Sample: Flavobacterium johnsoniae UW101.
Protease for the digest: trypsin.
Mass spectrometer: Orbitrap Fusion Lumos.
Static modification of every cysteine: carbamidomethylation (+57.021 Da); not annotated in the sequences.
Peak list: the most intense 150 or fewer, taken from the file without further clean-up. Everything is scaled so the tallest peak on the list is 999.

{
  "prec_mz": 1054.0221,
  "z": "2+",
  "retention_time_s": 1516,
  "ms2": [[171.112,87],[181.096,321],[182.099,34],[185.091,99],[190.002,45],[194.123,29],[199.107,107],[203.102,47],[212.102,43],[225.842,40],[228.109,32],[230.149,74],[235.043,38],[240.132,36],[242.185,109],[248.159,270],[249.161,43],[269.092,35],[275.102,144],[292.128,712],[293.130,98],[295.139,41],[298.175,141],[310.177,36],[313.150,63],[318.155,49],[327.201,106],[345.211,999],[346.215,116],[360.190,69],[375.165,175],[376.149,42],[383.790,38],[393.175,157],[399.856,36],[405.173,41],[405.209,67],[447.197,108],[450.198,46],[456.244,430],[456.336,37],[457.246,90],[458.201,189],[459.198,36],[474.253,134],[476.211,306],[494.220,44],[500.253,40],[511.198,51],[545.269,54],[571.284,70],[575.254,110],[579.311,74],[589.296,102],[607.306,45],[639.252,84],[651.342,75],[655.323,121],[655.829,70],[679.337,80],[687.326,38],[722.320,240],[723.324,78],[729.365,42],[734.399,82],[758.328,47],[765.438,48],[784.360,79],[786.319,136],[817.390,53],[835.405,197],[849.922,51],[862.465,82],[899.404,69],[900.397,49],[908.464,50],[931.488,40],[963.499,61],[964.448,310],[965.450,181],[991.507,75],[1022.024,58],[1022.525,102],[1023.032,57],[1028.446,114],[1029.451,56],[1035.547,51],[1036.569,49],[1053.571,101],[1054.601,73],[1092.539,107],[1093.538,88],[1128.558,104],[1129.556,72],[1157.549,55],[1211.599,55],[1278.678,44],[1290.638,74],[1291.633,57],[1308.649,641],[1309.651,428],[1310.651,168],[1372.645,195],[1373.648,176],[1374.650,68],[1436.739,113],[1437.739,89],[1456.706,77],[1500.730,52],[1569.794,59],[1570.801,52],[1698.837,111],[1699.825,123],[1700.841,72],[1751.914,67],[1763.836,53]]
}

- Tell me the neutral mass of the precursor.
  2106.030 Da, calculated as (m/z − 1.00728) × 2.

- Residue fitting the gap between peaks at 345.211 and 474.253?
  The gap equals 129.042 and corresponds to glutamate (E), which has a residue mass of 129.043.

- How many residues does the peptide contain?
  17 residues in total.

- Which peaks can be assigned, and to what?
  y2 +TK at 248.16; y3 +P at 345.21; y4 +E at 474.25; y6 +FI at 734.40; y7 +Q at 862.47; y8 +E at 991.51; y9 +H at 1128.56; y11 +PM(+15.99) at 1372.65; y12 +K at 1500.73; y15++ +TTL at 908.46; b2 +YQ at 292.13; b3 +T at 393.18; b4 +T at 494.22; b5 +L at 607.31; b11++ at 687.33; y2-H2O at 230.15; y3-H2O at 327.20; y4-H2O at 456.24; y10-CH4SO at 1211.60; y11-CH4SO at 1308.65; y12-CH4SO at 1436.74; y15-CH4SO at 1751.91; y16-H2O++ at 963.50; b2-NH3 at 275.10; b3-H2O at 375.17; b3-NH3 at 376.15; b4-H2O at 476.21; b5-H2O at 589.30; b11-CH4SO at 1309.65; b12-CH4SO at 1456.71; b13-CH4SO at 1569.79; b14-CH4SO at 1698.84; a5 at 579.31; p-CH4SO++ at 1022.02; int. PT-CO at 171.11; int. PT-H2O at 181.10; int. TT-H2O at 185.09; int. PT at 199.11; int. TT at 203.10; int. LK at 242.19; int. EQF at 405.17; int. PM(+15.99)HE at 511.20; int. PM(+15.99)HEQ at 639.25; int. PM(+15.99)HEQF at 786.32; int. PT-H2O isotope at 182.10; y2 isotope at 249.16; b2 isotope at 293.13; y3 isotope at 346.22; y4-H2O isotope at 457.25; p-CH4SO++ isotope at 1022.53; p-CH4SO++ 2nd isotope at 1023.03; y9 isotope at 1129.56; b11-CH4SO isotope at 1310.65; y11 isotope at 1373.65; y11 2nd isotope at 1374.65; y12-CH4SO isotope at 1437.74; b13-CH4SO isotope at 1570.80; b14-CH4SO isotope at 1699.83; b14-CH4SO 2nd isotope at 1700.84

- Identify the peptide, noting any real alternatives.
  YQTTLKPM(+15.99)HEQFIEPTK, probability 99%

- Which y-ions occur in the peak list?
  y2, y3, y4, y6, y7, y8, y9, y11, y12 and y15.